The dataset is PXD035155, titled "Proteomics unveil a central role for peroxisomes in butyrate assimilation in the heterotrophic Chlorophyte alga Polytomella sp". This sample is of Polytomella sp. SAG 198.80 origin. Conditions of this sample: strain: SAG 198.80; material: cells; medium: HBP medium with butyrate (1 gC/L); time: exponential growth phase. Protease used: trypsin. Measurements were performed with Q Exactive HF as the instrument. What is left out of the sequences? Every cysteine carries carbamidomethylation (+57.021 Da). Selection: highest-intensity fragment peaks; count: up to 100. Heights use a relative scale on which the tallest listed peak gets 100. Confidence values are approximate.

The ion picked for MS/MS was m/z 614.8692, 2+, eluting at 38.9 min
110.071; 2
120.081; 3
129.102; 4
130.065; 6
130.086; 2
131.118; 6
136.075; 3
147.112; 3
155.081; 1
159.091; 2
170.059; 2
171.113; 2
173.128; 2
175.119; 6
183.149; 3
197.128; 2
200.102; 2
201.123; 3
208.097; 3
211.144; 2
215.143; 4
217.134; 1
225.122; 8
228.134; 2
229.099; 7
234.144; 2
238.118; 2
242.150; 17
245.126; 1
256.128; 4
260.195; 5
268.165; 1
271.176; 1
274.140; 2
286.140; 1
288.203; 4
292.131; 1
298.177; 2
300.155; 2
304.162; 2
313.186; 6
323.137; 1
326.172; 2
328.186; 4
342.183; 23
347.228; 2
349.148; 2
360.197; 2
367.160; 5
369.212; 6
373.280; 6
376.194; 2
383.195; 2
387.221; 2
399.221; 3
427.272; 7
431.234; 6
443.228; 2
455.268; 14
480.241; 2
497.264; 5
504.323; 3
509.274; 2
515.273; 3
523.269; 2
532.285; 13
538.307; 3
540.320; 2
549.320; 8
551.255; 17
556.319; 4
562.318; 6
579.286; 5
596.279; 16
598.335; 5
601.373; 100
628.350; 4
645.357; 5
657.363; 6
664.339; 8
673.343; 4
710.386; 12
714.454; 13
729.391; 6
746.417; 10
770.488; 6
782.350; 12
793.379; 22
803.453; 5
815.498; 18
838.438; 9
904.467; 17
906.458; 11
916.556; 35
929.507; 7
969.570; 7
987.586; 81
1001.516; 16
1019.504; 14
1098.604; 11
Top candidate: IQATTLPMILK (secure, 99%)
Modified residues: none | Bond coverage: 9 of 10 | From protein: RNA helicase (PPAR00522_LOCUS22734, A0A7S0YU80) | Position in protein: 71-81 | Stretches of unproven order: I1-Q2
Assigned peaks: y1-H2O at 129.102, y1-NH3 at 130.086, y1 at 147.112, int(LP-CO) at 183.149, int(QA) at 200.102, int(LP) at 211.144, b2-NH3 at 225.122, int(PM) at 229.099, b2 at 242.150, int(ATT-H2O) at 256.128, y2 at 260.195, int(ATT) at 274.140, b3 at 313.186, int(LPM) at 342.183, y3 at 373.280, int(ATTL) at 387.221, int(TLPM) at 443.228, int(LPMI) at 455.268, b5-H2O at 497.264, y4 at 504.323, b5 at 515.273, y10-H2O^2 at 549.320, y5 at 601.373, y6 at 714.454, y7 at 815.498, b8-H2O at 838.438, y8 at 916.556, y9-H2O at 969.570, y9 at 987.586